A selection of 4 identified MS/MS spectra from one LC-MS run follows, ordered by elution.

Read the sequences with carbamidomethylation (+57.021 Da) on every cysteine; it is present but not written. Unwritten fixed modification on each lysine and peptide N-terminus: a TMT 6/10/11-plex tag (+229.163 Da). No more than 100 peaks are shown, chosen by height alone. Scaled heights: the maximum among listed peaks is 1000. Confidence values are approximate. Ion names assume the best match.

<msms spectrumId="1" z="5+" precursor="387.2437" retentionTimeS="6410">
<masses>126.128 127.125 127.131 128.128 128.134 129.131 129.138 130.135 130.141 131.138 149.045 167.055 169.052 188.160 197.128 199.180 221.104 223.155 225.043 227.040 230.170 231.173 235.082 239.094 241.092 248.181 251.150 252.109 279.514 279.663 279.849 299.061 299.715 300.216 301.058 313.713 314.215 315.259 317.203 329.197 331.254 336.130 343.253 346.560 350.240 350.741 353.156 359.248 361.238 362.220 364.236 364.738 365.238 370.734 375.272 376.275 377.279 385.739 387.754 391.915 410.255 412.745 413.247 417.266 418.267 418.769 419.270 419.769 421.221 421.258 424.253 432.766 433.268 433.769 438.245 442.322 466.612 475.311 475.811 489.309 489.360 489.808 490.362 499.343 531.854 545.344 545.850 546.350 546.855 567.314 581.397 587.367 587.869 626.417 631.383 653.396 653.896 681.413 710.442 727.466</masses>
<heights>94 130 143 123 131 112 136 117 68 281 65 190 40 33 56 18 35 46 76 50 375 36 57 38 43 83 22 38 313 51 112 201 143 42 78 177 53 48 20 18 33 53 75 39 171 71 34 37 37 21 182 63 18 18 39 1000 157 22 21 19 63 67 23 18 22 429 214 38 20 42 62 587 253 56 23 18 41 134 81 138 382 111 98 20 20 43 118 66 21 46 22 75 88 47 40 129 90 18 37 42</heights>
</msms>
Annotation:
376.28,y1 +K
489.36,y2 +L
626.42,y3 +H
313.71,y3^2+
370.73,y4^2+ +N
421.26,y5^2+ +T
343.25,b1 +L
442.32,b2 +V
299.72,b3^2+ +R
727.47,b4 +E
364.24,b4^2+
432.77,b5^2+ +H
489.31,b6^2+ +L
545.85,b7^2+ +L
653.40,b9^2+ +TN
359.25,y1-17
362.22,y4-17^2+
412.75,y5-17^2+
581.40,b3-17
710.44,b4-17
424.25,b5-17^2+
587.37,b8-18^2+
315.26,a1
223.16,int HL-28
251.15,int HL
252.11,int NH
353.16,int TNH
230.17,cleaved tag
126.13,tag reporter
127.13,tag reporter
127.13,tag reporter
128.13,tag reporter
128.13,tag reporter
129.13,tag reporter
129.14,tag reporter
130.14,tag reporter
130.14,tag reporter
131.14,tag reporter
231.17,cleaved tag iso1
300.22,b3^2+ iso1
314.22,y3^2+ iso1
364.74,b4^2+ iso1
365.24,b4^2+ iso2
377.28,y1 iso1
413.25,y5-17^2+ iso1
433.27,b5^2+ iso1
433.77,b5^2+ iso2
489.81,b6^2+ iso1
490.36,y2 iso1
546.35,b7^2+ iso1
546.86,b7^2+ iso2
587.87,b8-18^2+ iso1
653.90,b9^2+ iso1
Putative IDs:
1) LVREHLLTNHLK picked at isotope +1: confident, 99%
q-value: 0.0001

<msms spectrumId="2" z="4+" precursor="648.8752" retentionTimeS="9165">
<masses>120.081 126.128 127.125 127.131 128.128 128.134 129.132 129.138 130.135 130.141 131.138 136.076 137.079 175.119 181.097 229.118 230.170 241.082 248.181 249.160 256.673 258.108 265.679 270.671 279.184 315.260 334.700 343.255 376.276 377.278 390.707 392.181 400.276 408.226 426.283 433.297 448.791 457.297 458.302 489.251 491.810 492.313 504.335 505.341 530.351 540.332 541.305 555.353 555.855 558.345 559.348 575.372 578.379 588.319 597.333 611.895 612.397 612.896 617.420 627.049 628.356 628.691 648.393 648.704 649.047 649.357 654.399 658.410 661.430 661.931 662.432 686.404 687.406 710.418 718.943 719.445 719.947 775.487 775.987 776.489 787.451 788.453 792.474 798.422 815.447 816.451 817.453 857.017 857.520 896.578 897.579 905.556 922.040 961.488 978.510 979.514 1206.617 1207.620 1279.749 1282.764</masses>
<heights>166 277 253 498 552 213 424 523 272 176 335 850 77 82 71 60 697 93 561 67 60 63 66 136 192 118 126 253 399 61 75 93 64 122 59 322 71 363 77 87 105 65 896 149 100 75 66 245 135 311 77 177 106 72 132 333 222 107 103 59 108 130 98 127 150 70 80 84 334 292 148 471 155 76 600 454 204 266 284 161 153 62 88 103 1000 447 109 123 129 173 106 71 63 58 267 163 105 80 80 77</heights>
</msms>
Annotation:
376.28,y1 +K
433.30,y2 +G
504.34,y3 +A
617.42,y4 +L
343.26,b1 +I
457.30,b2 +N
558.35,b3 +T
686.40,b4 +Q
815.45,b5 +E
978.51,b6 +Y
1206.62,b8 +LD
896.58,y7-64
540.33,b3-18
798.42,b5-17
961.49,b6-17
315.26,a1
530.35,a3
658.41,a4
787.45,a5
229.12,int LD
258.11,int QE
392.18,int YLD
426.28,int VLGR
136.08,Y immonium
230.17,cleaved tag
126.13,tag reporter
127.13,tag reporter
127.13,tag reporter
128.13,tag reporter
128.13,tag reporter
129.13,tag reporter
129.14,tag reporter
130.14,tag reporter
130.14,tag reporter
131.14,tag reporter
137.08,Y immonium iso1
377.28,y1 iso1
458.30,b2 iso1
505.34,y3 iso1
559.35,b3 iso1
687.41,b4 iso1
788.45,a5 iso1
816.45,b5 iso1
817.45,b5 iso2
897.58,y7-64 iso1
979.51,b6 iso1
1207.62,b8 iso1
Putative IDs:
1) INTQEYLDVLGRPM[Oxidation]VLAGK picked at isotope +1: fairly confident, 90%
2) INTQEYLDVLGRP[Oxidation]MVLAGK picked at isotope +1: doubtful, 10%
Localization is not certain.
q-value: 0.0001

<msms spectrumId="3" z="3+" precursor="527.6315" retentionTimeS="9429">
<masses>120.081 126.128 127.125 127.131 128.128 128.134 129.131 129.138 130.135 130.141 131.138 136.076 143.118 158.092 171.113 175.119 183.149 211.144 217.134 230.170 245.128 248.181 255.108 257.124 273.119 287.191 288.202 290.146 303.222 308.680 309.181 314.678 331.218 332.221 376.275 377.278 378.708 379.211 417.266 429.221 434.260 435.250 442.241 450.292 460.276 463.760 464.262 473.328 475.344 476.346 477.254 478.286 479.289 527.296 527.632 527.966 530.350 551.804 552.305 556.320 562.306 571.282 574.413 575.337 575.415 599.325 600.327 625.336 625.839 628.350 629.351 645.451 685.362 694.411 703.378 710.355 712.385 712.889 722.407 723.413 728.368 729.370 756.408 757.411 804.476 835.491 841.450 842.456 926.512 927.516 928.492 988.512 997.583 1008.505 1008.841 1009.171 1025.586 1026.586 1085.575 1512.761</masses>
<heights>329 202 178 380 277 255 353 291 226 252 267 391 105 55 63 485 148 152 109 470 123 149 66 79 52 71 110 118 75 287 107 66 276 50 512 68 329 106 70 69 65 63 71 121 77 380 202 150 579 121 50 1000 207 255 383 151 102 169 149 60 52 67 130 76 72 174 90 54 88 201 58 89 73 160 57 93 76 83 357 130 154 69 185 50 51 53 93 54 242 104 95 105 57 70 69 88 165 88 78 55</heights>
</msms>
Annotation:
175.12,y1 +R
290.15,y2 +D
308.68,y5^2+ +GLR
551.80,y9^2+
625.34,y10^2+ +F
331.22,b1 +T
478.29,b2 +F
575.34,b3 +P
722.41,b4 +F
835.49,b5 +L
158.09,y1-17
273.12,y2-17
429.22,y3-17
599.33,y5-17
728.37,y6-17
841.45,y7-17
988.51,y8-17
1085.58,y9-17
460.28,b2-18
303.22,a1
450.29,a2
694.41,a4
527.30,parent^3+
442.24,int GLRD
120.08,F immonium
230.17,cleaved tag
126.13,tag reporter
127.13,tag reporter
127.13,tag reporter
128.13,tag reporter
128.13,tag reporter
129.13,tag reporter
129.14,tag reporter
130.14,tag reporter
130.14,tag reporter
131.14,tag reporter
309.18,y5^2+ iso1
332.22,b1 iso1
479.29,b2 iso1
527.63,parent^3+ iso1
527.97,parent^3+ iso2
552.31,y9^2+ iso1
600.33,y5-17 iso1
625.84,y10^2+ iso1
723.41,b4 iso1
729.37,y6-17 iso1
842.46,y7-17 iso1
Putative IDs:
1) TFPFLEGLRDR picked at isotope +1: confident, 99%
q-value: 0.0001

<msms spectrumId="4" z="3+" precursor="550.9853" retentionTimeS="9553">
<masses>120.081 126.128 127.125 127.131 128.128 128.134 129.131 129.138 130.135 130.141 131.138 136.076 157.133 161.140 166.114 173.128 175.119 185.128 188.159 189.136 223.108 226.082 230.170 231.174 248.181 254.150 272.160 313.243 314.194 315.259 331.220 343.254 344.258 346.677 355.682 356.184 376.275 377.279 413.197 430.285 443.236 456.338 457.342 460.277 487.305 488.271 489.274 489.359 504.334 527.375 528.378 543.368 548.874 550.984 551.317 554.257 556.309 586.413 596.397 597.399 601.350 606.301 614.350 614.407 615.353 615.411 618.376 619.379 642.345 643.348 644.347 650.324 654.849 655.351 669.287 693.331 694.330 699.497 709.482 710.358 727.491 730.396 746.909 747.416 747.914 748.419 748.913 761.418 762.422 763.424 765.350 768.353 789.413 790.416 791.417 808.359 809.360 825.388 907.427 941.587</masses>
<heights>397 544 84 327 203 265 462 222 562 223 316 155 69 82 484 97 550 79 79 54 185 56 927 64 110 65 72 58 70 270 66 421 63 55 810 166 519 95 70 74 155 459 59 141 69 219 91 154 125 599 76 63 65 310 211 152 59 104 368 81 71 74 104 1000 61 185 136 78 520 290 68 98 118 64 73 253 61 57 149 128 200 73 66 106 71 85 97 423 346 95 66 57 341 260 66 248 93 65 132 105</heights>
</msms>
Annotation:
175.12,y1 +R
331.22,y2 +R
166.11,y2^2+
710.36,y5 +SYE
355.68,y5^2+
825.39,y6 +D
413.20,y6^2+
654.85,y11^2+
343.25,b1 +I
456.34,b2 +L
527.38,b3 +A
614.41,b4 +S
727.49,b5 +I
941.59,b7 +VD
314.19,y2-17
443.24,y3-17
606.30,y4-17
693.33,y5-17
346.68,y5-18^2+
808.36,y6-17
907.43,y7-17
596.40,b4-18
709.48,b5-18
315.26,a1
586.41,a4
699.50,a5
550.98,parent^3+
157.13,int LA-28
185.13,int LA
254.15,int LAS-18
272.16,int LAS
136.08,Y immonium
230.17,cleaved tag
126.13,tag reporter
127.13,tag reporter
127.13,tag reporter
128.13,tag reporter
128.13,tag reporter
129.13,tag reporter
129.14,tag reporter
130.14,tag reporter
130.14,tag reporter
131.14,tag reporter
231.17,cleaved tag iso1
344.26,b1 iso1
356.18,y5^2+ iso1
457.34,b2 iso1
528.38,b3 iso1
551.32,parent^3+ iso1
597.40,b4-18 iso1
615.41,b4 iso1
655.35,y11^2+ iso1
694.33,y5-17 iso1
809.36,y6-17 iso1
Putative IDs:
1) ILASIVDSYERR: confident, 99%
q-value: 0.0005

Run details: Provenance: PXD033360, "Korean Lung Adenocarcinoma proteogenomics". Derived from Homo sapiens. Sample conditions: material: lung tissue; clinical group: never-smoker lung adenocarcinoma without EGFR or ALK alteration; extract: tryptic peptides, high-pH reversed-phase fraction, global proteome; fraction: 21. Cleaved with trypsin. Precursors were fragmented using HCD; instrument: Q Exactive.